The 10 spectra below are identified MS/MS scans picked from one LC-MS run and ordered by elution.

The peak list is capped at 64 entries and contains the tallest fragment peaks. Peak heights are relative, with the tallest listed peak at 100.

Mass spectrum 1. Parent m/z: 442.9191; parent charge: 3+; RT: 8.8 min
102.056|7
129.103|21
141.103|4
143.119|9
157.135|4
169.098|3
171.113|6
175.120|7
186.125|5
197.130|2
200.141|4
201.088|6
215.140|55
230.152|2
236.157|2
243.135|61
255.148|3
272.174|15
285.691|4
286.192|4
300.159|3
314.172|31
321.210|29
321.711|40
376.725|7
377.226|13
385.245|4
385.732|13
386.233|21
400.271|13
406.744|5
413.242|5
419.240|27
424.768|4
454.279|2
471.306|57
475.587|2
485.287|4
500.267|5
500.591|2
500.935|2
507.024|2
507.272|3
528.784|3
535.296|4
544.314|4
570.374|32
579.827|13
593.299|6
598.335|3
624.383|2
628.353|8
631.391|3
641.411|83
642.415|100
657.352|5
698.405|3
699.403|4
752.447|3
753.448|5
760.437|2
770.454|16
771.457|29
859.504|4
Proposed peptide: APAEVVEKEKAR - 0.90
Modifications: none; Monoisotopic mass: 1325.7303 Da; Intensity explained: 11%; Backbone bonds with an ion: 7 of 11; Observed mass: 1325.735 Da
Interpreted peaks:
102.056|7 (immonium E)
129.103|21 (unassigned)
141.103|4 (a2)
143.119|9 (unassigned)
157.135|4 (unassigned)
169.098|3 (b2)
171.113|6 (unassigned)
175.120|7 (y1)
186.125|5 (unassigned)
197.130|2 (unassigned)
200.141|4 (unassigned)
201.088|6 (unassigned)
215.140|55 (unassigned)
230.152|2 (unassigned)
236.157|2 (unassigned)
243.135|61 (unassigned)
255.148|3 (unassigned)
272.174|15 (unassigned)
285.691|4 (unassigned)
286.192|4 (unassigned)
300.159|3 (unassigned)
314.172|31 (unassigned)
321.210|29 (unassigned)
321.711|40 (unassigned)
376.725|7 (unassigned)
377.226|13 (unassigned)
385.245|4 (unassigned)
385.732|13 (unassigned)
386.233|21 (unassigned)
400.271|13 (unassigned)
406.744|5 (unassigned)
413.242|5 (unassigned)
419.240|27 (y11(3+))
424.768|4 (unassigned)
454.279|2 (unassigned)
471.306|57 (unassigned)
475.587|2 (unassigned)
485.287|4 (y4-H2O)
500.267|5 (unassigned)
500.591|2 (unassigned)
500.935|2 (unassigned)
507.024|2 (unassigned)
507.272|3 (unassigned)
528.784|3 (unassigned)
535.296|4 (y9-H2O(2+))
544.314|4 (y9(2+))
570.374|32 (unassigned)
579.827|13 (y10(2+))
593.299|6 (unassigned)
598.335|3 (unassigned)
624.383|2 (unassigned)
628.353|8 (y11(2+))
631.391|3 (y5)
641.411|83 (unassigned)
642.415|100 (unassigned)
657.352|5 (unassigned)
698.405|3 (unassigned)
699.403|4 (unassigned)
752.447|3 (unassigned)
753.448|5 (unassigned)
760.437|2 (y6)
770.454|16 (unassigned)
771.457|29 (unassigned)
859.504|4 (y7)

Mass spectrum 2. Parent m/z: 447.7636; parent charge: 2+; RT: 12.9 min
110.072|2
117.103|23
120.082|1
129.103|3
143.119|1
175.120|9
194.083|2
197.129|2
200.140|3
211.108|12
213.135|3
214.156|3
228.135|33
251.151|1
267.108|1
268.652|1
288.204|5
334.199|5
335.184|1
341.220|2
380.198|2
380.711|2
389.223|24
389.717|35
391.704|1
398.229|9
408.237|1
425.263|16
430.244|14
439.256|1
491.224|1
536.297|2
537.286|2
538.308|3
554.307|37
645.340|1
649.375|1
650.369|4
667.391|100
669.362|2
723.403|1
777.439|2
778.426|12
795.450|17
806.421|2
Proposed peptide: VQIEHLR - 0.99
Modifications: none; Monoisotopic mass: 893.5083 Da; Intensity explained: 82%; Backbone bonds with an ion: 6 of 6; Observed mass: 893.513 Da
Interpreted peaks:
110.072|2 (immonium H)
117.103|23 (unassigned)
120.082|1 (unassigned)
129.103|3 (unassigned)
143.119|1 (unassigned)
175.120|9 (y1)
194.083|2 (unassigned)
197.129|2 (unassigned)
200.140|3 (a2)
211.108|12 (b2-NH3)
213.135|3 (unassigned)
214.156|3 (unassigned)
228.135|33 (b2)
251.151|1 (internal HL)
267.108|1 (internal EH)
268.652|1 (y4-H2O(2+))
288.204|5 (y2)
334.199|5 (y5(2+))
335.184|1 (unassigned)
341.220|2 (b3)
380.198|2 (unassigned)
380.711|2 (unassigned)
389.223|24 (y6-H2O(2+))
389.717|35 (y6-NH3(2+))
391.704|1 (unassigned)
398.229|9 (y6(2+))
408.237|1 (y3-NH3)
425.263|16 (y3)
430.244|14 (unassigned)
439.256|1 (unassigned)
491.224|1 (unassigned)
536.297|2 (y4-H2O)
537.286|2 (unassigned)
538.308|3 (unassigned)
554.307|37 (y4)
645.340|1 (unassigned)
649.375|1 (y5-H2O)
650.369|4 (y5-NH3)
667.391|100 (y5)
669.362|2 (unassigned)
723.403|1 (unassigned)
777.439|2 (y6-H2O)
778.426|12 (y6-NH3)
795.450|17 (y6)
806.421|2 (unassigned)

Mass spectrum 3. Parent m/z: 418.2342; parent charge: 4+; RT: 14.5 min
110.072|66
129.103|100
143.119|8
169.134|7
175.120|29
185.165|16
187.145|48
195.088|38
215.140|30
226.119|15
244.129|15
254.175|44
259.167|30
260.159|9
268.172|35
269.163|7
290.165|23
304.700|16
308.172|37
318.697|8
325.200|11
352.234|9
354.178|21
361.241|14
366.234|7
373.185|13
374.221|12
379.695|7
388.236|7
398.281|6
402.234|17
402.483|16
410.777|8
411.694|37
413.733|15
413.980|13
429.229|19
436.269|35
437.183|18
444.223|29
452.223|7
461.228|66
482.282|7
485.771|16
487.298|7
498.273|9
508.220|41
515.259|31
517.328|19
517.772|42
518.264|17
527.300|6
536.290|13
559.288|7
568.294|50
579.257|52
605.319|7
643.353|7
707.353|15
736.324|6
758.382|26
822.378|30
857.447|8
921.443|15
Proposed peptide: HGLKVTLVDKAAM[Oxidation]DR - 0.99
Modifications: oxidation on M13; Monoisotopic mass: 1668.8981 Da; Intensity explained: 76%; Backbone bonds with an ion: 12 of 14; Observed mass: 1668.908 Da
Interpreted peaks:
110.072|66 (immonium H)
129.103|100 (unassigned)
143.119|8 (unassigned)
169.134|7 (unassigned)
175.120|29 (y1)
185.165|16 (unassigned)
187.145|48 (internal TL-CO)
195.088|38 (b2)
215.140|30 (internal TL)
226.119|15 (unassigned)
244.129|15 (internal DK)
254.175|44 (unassigned)
259.167|30 (b5-H2O(2+))
260.159|9 (unassigned)
268.172|35 (b5(2+))
269.163|7 (unassigned)
290.165|23 (b3-H2O)
304.700|16 (unassigned)
308.172|37 (b3)
318.697|8 (b6(2+))
325.200|11 (unassigned)
352.234|9 (unassigned)
354.178|21 (y6(2+))
361.241|14 (unassigned)
366.234|7 (b7-H2O(2+))
373.185|13 (y3-CH4SO)
374.221|12 (unassigned)
379.695|7 (y7-CH4SO(2+))
388.236|7 (b11(3+))
398.281|6 (internal GLKV)
402.234|17 (precursor-CH4SO(4+))
402.483|16 (precursor-CH4SO(4+) iso1)
410.777|8 (unassigned)
411.694|37 (y7(2+))
413.733|15 (precursor-H2O(4+))
413.980|13 (precursor-NH3(4+))
429.229|19 (y8-CH4SO(2+))
436.269|35 (b4)
437.183|18 (y3)
444.223|29 (y4-CH4SO)
452.223|7 (y8-H2O(2+))
461.228|66 (y8(2+))
482.282|7 (b9(2+))
485.771|16 (y9-CH4SO(2+))
487.298|7 (unassigned)
498.273|9 (unassigned)
508.220|41 (y4)
515.259|31 (y5-CH4SO)
517.328|19 (b5-H2O)
517.772|42 (y9(2+))
518.264|17 (unassigned)
527.300|6 (unassigned)
536.290|13 (unassigned)
559.288|7 (y10-H2O(2+))
568.294|50 (y10(2+))
579.257|52 (y5)
605.319|7 (unassigned)
643.353|7 (y6-CH4SO)
707.353|15 (y6)
736.324|6 (unassigned)
758.382|26 (y7-CH4SO)
822.378|30 (y7)
857.447|8 (y8-CH4SO)
921.443|15 (y8)

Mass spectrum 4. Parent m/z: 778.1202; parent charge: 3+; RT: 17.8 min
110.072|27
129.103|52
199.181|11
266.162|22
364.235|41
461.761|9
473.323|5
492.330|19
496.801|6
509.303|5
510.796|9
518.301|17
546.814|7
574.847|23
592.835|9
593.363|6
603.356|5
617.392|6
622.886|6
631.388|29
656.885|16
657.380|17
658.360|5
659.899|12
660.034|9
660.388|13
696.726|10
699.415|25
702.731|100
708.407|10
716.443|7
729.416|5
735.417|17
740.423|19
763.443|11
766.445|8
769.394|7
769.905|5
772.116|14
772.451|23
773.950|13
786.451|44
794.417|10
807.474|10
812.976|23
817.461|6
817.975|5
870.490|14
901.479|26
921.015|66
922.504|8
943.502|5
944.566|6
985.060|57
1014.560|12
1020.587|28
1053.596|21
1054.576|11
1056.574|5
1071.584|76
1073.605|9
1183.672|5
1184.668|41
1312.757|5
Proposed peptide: ILHKTDVGGVKIGLDSPEAVRK - 0.99
Modifications: none; Monoisotopic mass: 2331.3274 Da; Intensity explained: 80%; Backbone bonds with an ion: 15 of 21; Observed mass: 2331.339 Da
Interpreted peaks:
110.072|27 (immonium H)
129.103|52 (y1-H2O)
199.181|11 (a2)
266.162|22 (internal HK)
364.235|41 (b3)
461.761|9 (unassigned)
473.323|5 (y4)
492.330|19 (b4)
496.801|6 (unassigned)
509.303|5 (unassigned)
510.796|9 (b10(2+))
518.301|17 (unassigned)
546.814|7 (unassigned)
574.847|23 (b11(2+))
592.835|9 (y11(2+))
593.363|6 (unassigned)
603.356|5 (unassigned)
617.392|6 (unassigned)
622.886|6 (unassigned)
631.388|29 (b12(2+))
656.885|16 (y12(2+))
657.380|17 (unassigned)
658.360|5 (unassigned)
659.899|12 (b13(2+))
660.034|9 (unassigned)
660.388|13 (unassigned)
696.726|10 (unassigned)
699.415|25 (y6)
702.731|100 (y20(3+))
708.407|10 (b6)
716.443|7 (b14(2+))
729.416|5 (unassigned)
735.417|17 (unassigned)
740.423|19 (y21(3+))
763.443|11 (y15(2+))
766.445|8 (unassigned)
769.394|7 (unassigned)
769.905|5 (unassigned)
772.116|14 (precursor-H2O(3+))
772.451|23 (precursor-NH3(3+))
773.950|13 (b15(2+))
786.451|44 (y7)
794.417|10 (unassigned)
807.474|10 (b7)
812.976|23 (y16(2+))
817.461|6 (b16(2+))
817.975|5 (unassigned)
870.490|14 (y17(2+))
901.479|26 (y8)
921.015|66 (y18(2+))
922.504|8 (unassigned)
943.502|5 (unassigned)
944.566|6 (unassigned)
985.060|57 (y19(2+))
1014.560|12 (y9)
1020.587|28 (b10)
1053.596|21 (y20(2+))
1054.576|11 (unassigned)
1056.574|5 (unassigned)
1071.584|76 (y10)
1073.605|9 (unassigned)
1183.672|5 (unassigned)
1184.668|41 (y11)
1312.757|5 (y12)

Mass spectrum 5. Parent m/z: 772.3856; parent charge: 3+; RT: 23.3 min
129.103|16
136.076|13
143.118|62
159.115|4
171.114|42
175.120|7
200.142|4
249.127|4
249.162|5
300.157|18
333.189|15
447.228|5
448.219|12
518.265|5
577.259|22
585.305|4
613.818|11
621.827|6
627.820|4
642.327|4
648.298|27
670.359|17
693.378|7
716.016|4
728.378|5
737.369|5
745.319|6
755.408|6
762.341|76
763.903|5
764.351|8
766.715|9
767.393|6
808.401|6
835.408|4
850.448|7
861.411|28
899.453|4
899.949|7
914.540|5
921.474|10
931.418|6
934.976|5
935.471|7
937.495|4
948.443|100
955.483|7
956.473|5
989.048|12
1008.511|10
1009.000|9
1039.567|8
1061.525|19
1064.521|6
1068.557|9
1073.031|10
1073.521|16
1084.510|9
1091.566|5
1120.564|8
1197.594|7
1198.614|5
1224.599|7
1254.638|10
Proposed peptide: AVEFAKKEGMYISVNAEDASR - 0.99
Modifications: none; Monoisotopic mass: 2314.1263 Da; Intensity explained: 69%; Backbone bonds with an ion: 15 of 20; Observed mass: 2314.135 Da
Interpreted peaks:
129.103|16 (unassigned)
136.076|13 (immonium Y)
143.118|62 (a2)
159.115|4 (unassigned)
171.114|42 (b2)
175.120|7 (y1)
200.142|4 (internal AK)
249.127|4 (unassigned)
249.162|5 (unassigned)
300.157|18 (b3)
333.189|15 (y3)
447.228|5 (b4)
448.219|12 (y4)
518.265|5 (b5)
577.259|22 (y5)
585.305|4 (unassigned)
613.818|11 (unassigned)
621.827|6 (unassigned)
627.820|4 (b11(2+))
642.327|4 (unassigned)
648.298|27 (y6)
670.359|17 (unassigned)
693.378|7 (unassigned)
716.016|4 (unassigned)
728.378|5 (unassigned)
737.369|5 (unassigned)
745.319|6 (y7-NH3)
755.408|6 (unassigned)
762.341|76 (y7)
763.903|5 (unassigned)
764.351|8 (unassigned)
766.715|9 (precursor-NH3(3+))
767.393|6 (unassigned)
808.401|6 (unassigned)
835.408|4 (y15(2+))
850.448|7 (unassigned)
861.411|28 (y8)
899.453|4 (y16(2+))
899.949|7 (y16(2+) iso1)
914.540|5 (unassigned)
921.474|10 (unassigned)
931.418|6 (y9-NH3)
934.976|5 (y17(2+))
935.471|7 (y17(2+) iso1)
937.495|4 (unassigned)
948.443|100 (y9)
955.483|7 (unassigned)
956.473|5 (unassigned)
989.048|12 (unassigned)
1008.511|10 (y18(2+))
1009.000|9 (unassigned)
1039.567|8 (unassigned)
1061.525|19 (y10)
1064.521|6 (y19-NH3(2+))
1068.557|9 (unassigned)
1073.031|10 (y19(2+))
1073.521|16 (unassigned)
1084.510|9 (unassigned)
1091.566|5 (b10)
1120.564|8 (unassigned)
1197.594|7 (unassigned)
1198.614|5 (unassigned)
1224.599|7 (y11)
1254.638|10 (b11)

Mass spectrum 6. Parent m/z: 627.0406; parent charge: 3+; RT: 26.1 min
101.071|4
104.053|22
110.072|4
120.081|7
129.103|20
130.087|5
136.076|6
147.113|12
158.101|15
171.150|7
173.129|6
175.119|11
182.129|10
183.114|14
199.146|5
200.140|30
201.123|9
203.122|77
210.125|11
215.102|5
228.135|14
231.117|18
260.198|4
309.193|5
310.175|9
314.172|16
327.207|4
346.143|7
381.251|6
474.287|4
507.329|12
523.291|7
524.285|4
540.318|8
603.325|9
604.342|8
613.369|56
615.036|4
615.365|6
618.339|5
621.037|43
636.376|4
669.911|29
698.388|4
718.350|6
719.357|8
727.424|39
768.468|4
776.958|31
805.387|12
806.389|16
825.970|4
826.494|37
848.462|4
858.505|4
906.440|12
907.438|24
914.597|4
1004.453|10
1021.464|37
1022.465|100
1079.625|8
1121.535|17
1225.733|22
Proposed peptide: QVVVDIPDVAGRKEILK - 0.99
Modifications: none; Monoisotopic mass: 1878.0938 Da; Intensity explained: 45%; Backbone bonds with an ion: 8 of 16; Observed mass: 1878.100 Da
Interpreted peaks:
101.071|4 (a1)
104.053|22 (unassigned)
110.072|4 (unassigned)
120.081|7 (unassigned)
129.103|20 (y1-H2O)
130.087|5 (y1-NH3)
136.076|6 (unassigned)
147.113|12 (y1)
158.101|15 (unassigned)
171.150|7 (internal VV-CO)
173.129|6 (unassigned)
175.119|11 (unassigned)
182.129|10 (unassigned)
183.114|14 (unassigned)
199.146|5 (internal VV)
200.140|30 (a2)
201.123|9 (unassigned)
203.122|77 (unassigned)
210.125|11 (b2-H2O)
215.102|5 (internal VD)
228.135|14 (b2)
231.117|18 (unassigned)
260.198|4 (y2)
309.193|5 (b3-H2O)
310.175|9 (b3-NH3)
314.172|16 (internal VVD)
327.207|4 (b3)
346.143|7 (unassigned)
381.251|6 (unassigned)
474.287|4 (unassigned)
507.329|12 (y9(2+))
523.291|7 (b5-H2O)
524.285|4 (unassigned)
540.318|8 (unassigned)
603.325|9 (unassigned)
604.342|8 (unassigned)
613.369|56 (y11(2+))
615.036|4 (unassigned)
615.365|6 (unassigned)
618.339|5 (unassigned)
621.037|43 (precursor-H2O(3+))
636.376|4 (b6-H2O)
669.911|29 (y12(2+))
698.388|4 (unassigned)
718.350|6 (unassigned)
719.357|8 (unassigned)
727.424|39 (y13(2+))
768.468|4 (unassigned)
776.958|31 (y14(2+))
805.387|12 (unassigned)
806.389|16 (unassigned)
825.970|4 (unassigned)
826.494|37 (y15(2+))
848.462|4 (b8-H2O)
858.505|4 (unassigned)
906.440|12 (unassigned)
907.438|24 (unassigned)
914.597|4 (unassigned)
1004.453|10 (unassigned)
1021.464|37 (unassigned)
1022.465|100 (unassigned)
1079.625|8 (unassigned)
1121.535|17 (unassigned)
1225.733|22 (y11)
Looks chimeric with: MVDTSDEWIR (2+, m/z 626.29): 175.119 y1, 231.117 b2, 346.143 b3, 474.287 y3, 603.325 y4, 718.350 y5, 805.387 y6, 906.440 y7, 1021.464 y8

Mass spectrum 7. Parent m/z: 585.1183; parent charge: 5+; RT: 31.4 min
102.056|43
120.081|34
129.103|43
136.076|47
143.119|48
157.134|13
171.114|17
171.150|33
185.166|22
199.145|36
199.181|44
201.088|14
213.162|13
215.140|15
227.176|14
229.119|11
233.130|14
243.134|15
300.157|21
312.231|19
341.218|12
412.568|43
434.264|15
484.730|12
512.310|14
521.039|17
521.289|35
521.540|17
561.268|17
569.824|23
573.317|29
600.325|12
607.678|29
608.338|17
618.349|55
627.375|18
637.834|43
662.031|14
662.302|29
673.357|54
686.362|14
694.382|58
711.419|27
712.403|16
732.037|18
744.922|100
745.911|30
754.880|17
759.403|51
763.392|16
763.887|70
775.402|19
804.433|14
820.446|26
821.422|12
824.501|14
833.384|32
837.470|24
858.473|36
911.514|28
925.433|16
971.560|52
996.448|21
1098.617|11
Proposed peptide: GIELVEAEPYFGKPGVPGVDRPPTQLR - 0.90
Modifications: none; Monoisotopic mass: 2920.5447 Da; Intensity explained: 34%; Backbone bonds with an ion: 11 of 26; Observed mass: 2920.555 Da
Interpreted peaks:
102.056|43 (immonium E)
120.081|34 (immonium F)
129.103|43 (unassigned)
136.076|47 (immonium Y)
143.119|48 (a2)
157.134|13 (unassigned)
171.114|17 (b2)
171.150|33 (unassigned)
185.166|22 (unassigned)
199.145|36 (unassigned)
199.181|44 (unassigned)
201.088|14 (unassigned)
213.162|13 (unassigned)
215.140|15 (unassigned)
227.176|14 (unassigned)
229.119|11 (unassigned)
233.130|14 (unassigned)
243.134|15 (unassigned)
300.157|21 (b3)
312.231|19 (unassigned)
341.218|12 (unassigned)
412.568|43 (y11(3+))
434.264|15 (y7(2+))
484.730|12 (unassigned)
512.310|14 (b5)
521.039|17 (unassigned)
521.289|35 (unassigned)
521.540|17 (unassigned)
561.268|17 (unassigned)
569.824|23 (y10(2+))
573.317|29 (unassigned)
600.325|12 (unassigned)
607.678|29 (y17(3+))
608.338|17 (unassigned)
618.349|55 (y11(2+))
627.375|18 (unassigned)
637.834|43 (unassigned)
662.031|14 (y18(3+))
662.302|29 (unassigned)
673.357|54 (unassigned)
686.362|14 (unassigned)
694.382|58 (y19(3+))
711.419|27 (y6)
712.403|16 (unassigned)
732.037|18 (unassigned)
744.922|100 (y14(2+))
745.911|30 (unassigned)
754.880|17 (unassigned)
759.403|51 (unassigned)
763.392|16 (unassigned)
763.887|70 (unassigned)
775.402|19 (unassigned)
804.433|14 (unassigned)
820.446|26 (unassigned)
821.422|12 (unassigned)
824.501|14 (unassigned)
833.384|32 (unassigned)
837.470|24 (unassigned)
858.473|36 (unassigned)
911.514|28 (unassigned)
925.433|16 (unassigned)
971.560|52 (unassigned)
996.448|21 (unassigned)
1098.617|11 (unassigned)
Looks chimeric with: VVLVDADIGLR (2+, m/z 585.35): 199.145 b2, 312.231 b3, 759.403 y7, 858.473 y8, 971.560 y9

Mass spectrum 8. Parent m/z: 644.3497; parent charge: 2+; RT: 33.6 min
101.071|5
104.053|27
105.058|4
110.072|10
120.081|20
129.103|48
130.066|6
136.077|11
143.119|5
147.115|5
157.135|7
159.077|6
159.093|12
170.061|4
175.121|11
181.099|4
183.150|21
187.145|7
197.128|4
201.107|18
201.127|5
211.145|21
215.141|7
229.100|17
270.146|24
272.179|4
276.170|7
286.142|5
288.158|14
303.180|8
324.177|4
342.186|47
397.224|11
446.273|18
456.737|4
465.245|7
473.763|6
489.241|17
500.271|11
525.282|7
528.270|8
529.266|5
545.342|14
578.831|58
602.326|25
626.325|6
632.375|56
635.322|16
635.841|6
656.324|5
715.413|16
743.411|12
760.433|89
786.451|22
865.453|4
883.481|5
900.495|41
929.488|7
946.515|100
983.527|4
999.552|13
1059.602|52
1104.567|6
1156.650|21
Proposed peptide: MPLWQSVGITR - 0.99
Modifications: none; Monoisotopic mass: 1286.6805 Da; Intensity explained: 65%; Backbone bonds with an ion: 9 of 10; Observed mass: 1286.685 Da
Interpreted peaks:
101.071|5 (immonium Q)
104.053|27 (immonium M)
105.058|4 (immonium M iso1)
110.072|10 (unassigned)
120.081|20 (unassigned)
129.103|48 (unassigned)
130.066|6 (unassigned)
136.077|11 (unassigned)
143.119|5 (unassigned)
147.115|5 (unassigned)
157.135|7 (unassigned)
159.077|6 (unassigned)
159.093|12 (immonium W)
170.061|4 (unassigned)
175.121|11 (y1)
181.099|4 (unassigned)
183.150|21 (internal PL-CO)
187.145|7 (internal IT-CO)
197.128|4 (internal IT-H2O)
201.107|18 (a2)
201.127|5 (unassigned)
211.145|21 (internal PL)
215.141|7 (internal IT)
229.100|17 (b2)
270.146|24 (unassigned)
272.179|4 (unassigned)
276.170|7 (y2)
286.142|5 (unassigned)
288.158|14 (unassigned)
303.180|8 (unassigned)
324.177|4 (b3-H2O)
342.186|47 (b3)
397.224|11 (internal PLW)
446.273|18 (y4)
456.737|4 (unassigned)
465.245|7 (y8-NH3(2+))
473.763|6 (y8(2+))
489.241|17 (unassigned)
500.271|11 (a4)
525.282|7 (internal PLWQ)
528.270|8 (b4)
529.266|5 (unassigned)
545.342|14 (y5)
578.831|58 (y10(2+))
602.326|25 (unassigned)
626.325|6 (unassigned)
632.375|56 (y6)
635.322|16 (unassigned)
635.841|6 (precursor-NH3(2+))
656.324|5 (b5)
715.413|16 (unassigned)
743.411|12 (y7-NH3)
760.433|89 (y7)
786.451|22 (unassigned)
865.453|4 (unassigned)
883.481|5 (unassigned)
900.495|41 (unassigned)
929.488|7 (y8-NH3)
946.515|100 (y8)
983.527|4 (unassigned)
999.552|13 (unassigned)
1059.602|52 (y9)
1104.567|6 (unassigned)
1156.650|21 (y10)

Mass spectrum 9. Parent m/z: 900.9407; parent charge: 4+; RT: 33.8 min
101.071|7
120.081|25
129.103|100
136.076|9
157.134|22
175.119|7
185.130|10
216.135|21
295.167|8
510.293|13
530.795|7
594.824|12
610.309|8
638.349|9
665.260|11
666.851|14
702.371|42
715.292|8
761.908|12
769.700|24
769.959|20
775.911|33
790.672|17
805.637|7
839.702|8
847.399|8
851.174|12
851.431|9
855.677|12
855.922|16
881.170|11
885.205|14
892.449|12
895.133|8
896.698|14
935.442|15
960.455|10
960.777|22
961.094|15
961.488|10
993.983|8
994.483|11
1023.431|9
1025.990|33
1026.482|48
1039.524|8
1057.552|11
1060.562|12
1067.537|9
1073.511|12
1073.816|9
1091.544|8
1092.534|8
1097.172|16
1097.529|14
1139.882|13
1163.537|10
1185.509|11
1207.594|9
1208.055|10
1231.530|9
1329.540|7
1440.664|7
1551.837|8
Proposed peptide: ALKAYREEVQSGAFPGPEHGFDM[Oxidation]SEEVLSKLY - 0.90
Modifications: oxidation on M23; Monoisotopic mass: 3599.7242 Da; Intensity explained: 35%; Backbone bonds with an ion: 10 of 31; Observed mass: 3599.734 Da
Interpreted peaks:
101.071|7 (immonium Q)
120.081|25 (immonium F)
129.103|100 (unassigned)
136.076|9 (immonium Y)
157.134|22 (a2)
175.119|7 (unassigned)
185.130|10 (b2)
216.135|21 (unassigned)
295.167|8 (y2)
510.293|13 (y4)
530.795|7 (b9(2+))
594.824|12 (b10(2+))
610.309|8 (unassigned)
638.349|9 (b11(2+))
665.260|11 (unassigned)
666.851|14 (b12(2+))
702.371|42 (b13(2+))
715.292|8 (unassigned)
761.908|12 (unassigned)
769.700|24 (unassigned)
769.959|20 (unassigned)
775.911|33 (b14(2+))
790.672|17 (unassigned)
805.637|7 (unassigned)
839.702|8 (unassigned)
847.399|8 (unassigned)
851.174|12 (unassigned)
851.431|9 (unassigned)
855.677|12 (unassigned)
855.922|16 (unassigned)
881.170|11 (unassigned)
885.205|14 (unassigned)
892.449|12 (b17-H2O(2+))
895.133|8 (unassigned)
896.698|14 (precursor-NH3(4+))
935.442|15 (unassigned)
960.455|10 (b26(3+))
960.777|22 (unassigned)
961.094|15 (unassigned)
961.488|10 (unassigned)
993.983|8 (y18-CH4SO(2+))
994.483|11 (y18-CH4SO(2+) iso1)
1023.431|9 (unassigned)
1025.990|33 (y18(2+))
1026.482|48 (unassigned)
1039.524|8 (unassigned)
1057.552|11 (unassigned)
1060.562|12 (b9)
1067.537|9 (unassigned)
1073.511|12 (unassigned)
1073.816|9 (unassigned)
1091.544|8 (unassigned)
1092.534|8 (unassigned)
1097.172|16 (unassigned)
1097.529|14 (unassigned)
1139.882|13 (unassigned)
1163.537|10 (y21(2+))
1185.509|11 (unassigned)
1207.594|9 (unassigned)
1208.055|10 (unassigned)
1231.530|9 (unassigned)
1329.540|7 (unassigned)
1440.664|7 (y26-H2O(2+))
1551.837|8 (unassigned)

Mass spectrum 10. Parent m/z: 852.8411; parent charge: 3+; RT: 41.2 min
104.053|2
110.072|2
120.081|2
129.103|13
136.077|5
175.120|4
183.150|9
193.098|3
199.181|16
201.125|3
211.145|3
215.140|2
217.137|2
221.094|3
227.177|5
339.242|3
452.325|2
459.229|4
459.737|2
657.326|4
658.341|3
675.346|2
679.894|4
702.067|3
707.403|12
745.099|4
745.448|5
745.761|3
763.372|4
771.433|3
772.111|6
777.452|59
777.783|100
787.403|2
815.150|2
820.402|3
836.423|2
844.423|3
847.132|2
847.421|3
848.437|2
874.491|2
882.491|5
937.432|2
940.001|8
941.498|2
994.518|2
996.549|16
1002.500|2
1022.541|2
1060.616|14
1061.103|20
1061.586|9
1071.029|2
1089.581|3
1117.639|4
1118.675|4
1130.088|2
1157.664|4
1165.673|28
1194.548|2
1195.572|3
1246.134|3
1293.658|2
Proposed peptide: LIPIKLDNYKPLRELVFESLR - 0.90
Modifications: none; Monoisotopic mass: 2555.4839 Da; Intensity explained: 60%; Backbone bonds with an ion: 9 of 20; Observed mass: 2555.501 Da
Interpreted peaks:
104.053|2 (unassigned)
110.072|2 (unassigned)
120.081|2 (immonium F)
129.103|13 (unassigned)
136.077|5 (immonium Y)
175.120|4 (y1)
183.150|9 (unassigned)
193.098|3 (unassigned)
199.181|16 (a2)
201.125|3 (unassigned)
211.145|3 (unassigned)
215.140|2 (unassigned)
217.137|2 (unassigned)
221.094|3 (unassigned)
227.177|5 (b2)
339.242|3 (internal PIK)
452.325|2 (internal IPIK)
459.229|4 (unassigned)
459.737|2 (unassigned)
657.326|4 (unassigned)
658.341|3 (unassigned)
675.346|2 (unassigned)
679.894|4 (y11(2+))
702.067|3 (unassigned)
707.403|12 (unassigned)
745.099|4 (y18(3+))
745.448|5 (unassigned)
745.761|3 (unassigned)
763.372|4 (unassigned)
771.433|3 (unassigned)
772.111|6 (unassigned)
777.452|59 (y19(3+))
777.783|100 (y19(3+) iso1)
787.403|2 (unassigned)
815.150|2 (y20(3+))
820.402|3 (unassigned)
836.423|2 (unassigned)
844.423|3 (unassigned)
847.132|2 (unassigned)
847.421|3 (unassigned)
848.437|2 (unassigned)
874.491|2 (unassigned)
882.491|5 (y14(2+))
937.432|2 (unassigned)
940.001|8 (y15(2+))
941.498|2 (unassigned)
994.518|2 (unassigned)
996.549|16 (y16(2+))
1002.500|2 (unassigned)
1022.541|2 (unassigned)
1060.616|14 (y17(2+))
1061.103|20 (unassigned)
1061.586|9 (unassigned)
1071.029|2 (unassigned)
1089.581|3 (unassigned)
1117.639|4 (unassigned)
1118.675|4 (unassigned)
1130.088|2 (unassigned)
1157.664|4 (unassigned)
1165.673|28 (y19(2+))
1194.548|2 (unassigned)
1195.572|3 (unassigned)
1246.134|3 (unassigned)
1293.658|2 (unassigned)

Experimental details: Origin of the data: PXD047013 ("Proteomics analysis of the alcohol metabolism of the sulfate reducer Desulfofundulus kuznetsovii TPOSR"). The analysed material came from Desulfofundulus sp. TPOSR. Recorded for this sample: strain: TPOSR (DSM 110707); genome: GCF_011393055.1; material: cells; treatment: lactate (20 mM) as electron donor; time: mid-exponential phase. The peptides result from digestion with trypsin. The measurements used Orbitrap Exploris 480 as the mass spectrometer and HCD for fragmentation.